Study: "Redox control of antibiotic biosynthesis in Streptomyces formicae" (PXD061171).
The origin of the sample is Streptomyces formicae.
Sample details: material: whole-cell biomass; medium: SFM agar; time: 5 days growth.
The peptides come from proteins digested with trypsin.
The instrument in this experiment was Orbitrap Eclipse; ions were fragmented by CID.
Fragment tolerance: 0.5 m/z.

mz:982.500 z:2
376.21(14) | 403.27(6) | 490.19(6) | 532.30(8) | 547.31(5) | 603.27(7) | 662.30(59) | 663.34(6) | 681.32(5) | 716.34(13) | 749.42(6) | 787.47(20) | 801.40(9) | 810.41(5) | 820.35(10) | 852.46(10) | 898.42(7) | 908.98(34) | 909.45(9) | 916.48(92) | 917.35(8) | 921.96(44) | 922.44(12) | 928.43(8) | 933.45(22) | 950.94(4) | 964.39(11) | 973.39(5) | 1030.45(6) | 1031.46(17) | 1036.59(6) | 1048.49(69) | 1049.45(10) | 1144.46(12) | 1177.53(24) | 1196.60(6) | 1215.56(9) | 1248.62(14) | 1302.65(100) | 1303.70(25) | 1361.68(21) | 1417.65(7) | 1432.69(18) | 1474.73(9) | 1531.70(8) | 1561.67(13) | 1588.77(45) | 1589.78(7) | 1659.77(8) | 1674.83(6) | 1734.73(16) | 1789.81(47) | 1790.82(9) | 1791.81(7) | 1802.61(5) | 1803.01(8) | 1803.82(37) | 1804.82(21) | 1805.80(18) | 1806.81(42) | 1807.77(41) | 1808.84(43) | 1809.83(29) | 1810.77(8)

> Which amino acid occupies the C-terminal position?
Arginine (R).

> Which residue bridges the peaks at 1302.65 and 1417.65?
Taking the difference yields 115.00, in agreement with aspartate (D), residue mass 115.03.

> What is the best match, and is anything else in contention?
[TMTpro]-AGGGDSALDEALAEIDR
Confidence: 99%
Also possible: none found

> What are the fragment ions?
y3 403.27
y4 532.30
y5 603.27
y6 716.34
y7 787.47
y8 916.48
y9 1031.46
y10 1144.46
y11 1215.56
y12 1302.65
y13 1417.65
y14 1474.73
y15 1531.70
y16 1588.77
b1 376.21
b3 490.19
b4 547.31
b5 662.30
b6 749.42
b7 820.35
b8 933.45
b9 1048.49
b10 1177.53
b11 1248.62
b12 1361.68
b13 1432.69
b14 1561.67
b15 1674.83
b16 1789.81
y8-H2O 898.42
b9-H2O 1030.45
p-H2O²⁺ 973.39
b5 iso1 663.34
y8 iso1 917.35
b9 iso1 1049.45
y12 iso1 1303.70
y16 iso1 1589.78
b16 iso1 1790.82

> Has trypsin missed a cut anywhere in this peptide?
No, none.